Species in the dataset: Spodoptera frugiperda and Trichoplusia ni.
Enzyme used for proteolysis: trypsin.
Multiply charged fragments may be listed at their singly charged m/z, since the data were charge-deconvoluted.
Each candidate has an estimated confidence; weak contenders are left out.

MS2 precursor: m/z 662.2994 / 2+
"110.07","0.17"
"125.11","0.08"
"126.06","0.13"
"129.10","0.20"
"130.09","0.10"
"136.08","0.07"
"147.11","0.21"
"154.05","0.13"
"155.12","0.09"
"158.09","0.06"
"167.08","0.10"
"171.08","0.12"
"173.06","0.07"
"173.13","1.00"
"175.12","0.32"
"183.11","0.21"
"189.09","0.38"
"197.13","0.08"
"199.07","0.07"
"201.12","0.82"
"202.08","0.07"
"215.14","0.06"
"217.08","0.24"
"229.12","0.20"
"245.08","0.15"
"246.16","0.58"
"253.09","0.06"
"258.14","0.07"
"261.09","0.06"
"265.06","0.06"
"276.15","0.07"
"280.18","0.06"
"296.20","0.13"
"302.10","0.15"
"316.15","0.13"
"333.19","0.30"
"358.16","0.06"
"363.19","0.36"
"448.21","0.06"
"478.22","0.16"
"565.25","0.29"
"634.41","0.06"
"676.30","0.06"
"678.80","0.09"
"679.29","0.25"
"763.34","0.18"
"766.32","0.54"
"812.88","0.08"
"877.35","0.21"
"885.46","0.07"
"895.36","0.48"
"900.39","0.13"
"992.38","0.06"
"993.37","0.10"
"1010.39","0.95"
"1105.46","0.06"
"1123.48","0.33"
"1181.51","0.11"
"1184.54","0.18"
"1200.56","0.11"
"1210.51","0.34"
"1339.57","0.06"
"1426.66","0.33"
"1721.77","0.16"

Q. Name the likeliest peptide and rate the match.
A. LSLDESNSDSEK [99%]

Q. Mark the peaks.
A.
y(1)	147.11
y(2)	276.15
y(3)	363.19
y(4)	478.22
y(5)	565.25
y(6)	679.29
y(7)	766.32
y(8)	895.36
y(9)	1010.39
y(10)	1123.48
y(11)	1210.51
b(2)	201.12
y(1)-H2O	129.10
y(1)-NH3	130.09
y(2)-H2O	258.14
y(8)-H2O	877.35
y(9)-H2O	992.38
y(9)-NH3	993.37
y(10)-H2O	1105.46
b(2)-H2O	183.11
b(3)-H2O	296.20
a(2)	173.13
internal ES-CO	189.09
internal ES-H2O	199.07
internal SN	202.08
internal ES	217.08
internal LD	229.12
internal DE	245.08
internal LDE	358.16

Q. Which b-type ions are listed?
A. b2.

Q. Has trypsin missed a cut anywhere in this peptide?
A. No site was missed.

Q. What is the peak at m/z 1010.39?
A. The ion observed at m/z 1010.39 is y(9). It represents the last 9 residues (DESNSDSEK), charge 1+.